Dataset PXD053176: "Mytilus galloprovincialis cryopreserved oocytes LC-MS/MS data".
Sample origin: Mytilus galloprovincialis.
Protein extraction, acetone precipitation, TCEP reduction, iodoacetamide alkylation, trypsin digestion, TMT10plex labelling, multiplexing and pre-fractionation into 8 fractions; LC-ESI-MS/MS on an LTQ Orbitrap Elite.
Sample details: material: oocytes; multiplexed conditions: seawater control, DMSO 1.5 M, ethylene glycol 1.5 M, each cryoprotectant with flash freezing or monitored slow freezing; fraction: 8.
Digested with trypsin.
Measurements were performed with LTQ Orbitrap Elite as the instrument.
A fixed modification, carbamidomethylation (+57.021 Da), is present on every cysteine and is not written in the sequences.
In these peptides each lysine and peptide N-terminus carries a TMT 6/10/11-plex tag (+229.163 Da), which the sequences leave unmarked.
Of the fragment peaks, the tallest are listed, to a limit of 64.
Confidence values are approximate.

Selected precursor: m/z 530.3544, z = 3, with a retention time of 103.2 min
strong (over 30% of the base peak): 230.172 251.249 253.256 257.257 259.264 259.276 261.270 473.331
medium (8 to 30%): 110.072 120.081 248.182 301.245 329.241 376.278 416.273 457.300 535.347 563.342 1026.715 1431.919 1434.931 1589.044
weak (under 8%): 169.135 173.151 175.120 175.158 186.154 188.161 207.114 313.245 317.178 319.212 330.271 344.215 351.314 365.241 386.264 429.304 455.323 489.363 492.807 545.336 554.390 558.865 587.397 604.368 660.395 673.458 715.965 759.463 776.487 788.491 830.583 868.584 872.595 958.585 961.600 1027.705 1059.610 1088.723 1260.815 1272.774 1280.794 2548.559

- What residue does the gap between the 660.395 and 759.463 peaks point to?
  The separation is 99.068, consistent with valine (V) at residue mass 99.068.

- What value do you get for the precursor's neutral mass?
  Subtract 1.00728 from the m/z and multiply the result by 3: 1588.041 Da.

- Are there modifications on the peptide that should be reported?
  No.

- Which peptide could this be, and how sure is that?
  VSFPVKPK (99%)

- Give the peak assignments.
  376.278 (y1 +K) | 473.331 (y2 +P) | 830.583 (y3 +K) | 1026.715 (y5 +PV) | 587.397 (y6^2 +F) | 1260.815 (y7 +S) | 329.241 (b1 +V) | 416.273 (b2 +S) | 563.342 (b3 +F) | 660.395 (b4 +P) | 759.463 (b5 +V) | 558.865 (b6^2 +K) | 455.323 (y2-18) | 545.336 (b3-18) | 301.245 (a1) | 535.347 (a3) | 1589.044 (prec) | 554.390 (internal PVK) | 120.081 (F immonium) | 230.172 (whole tag)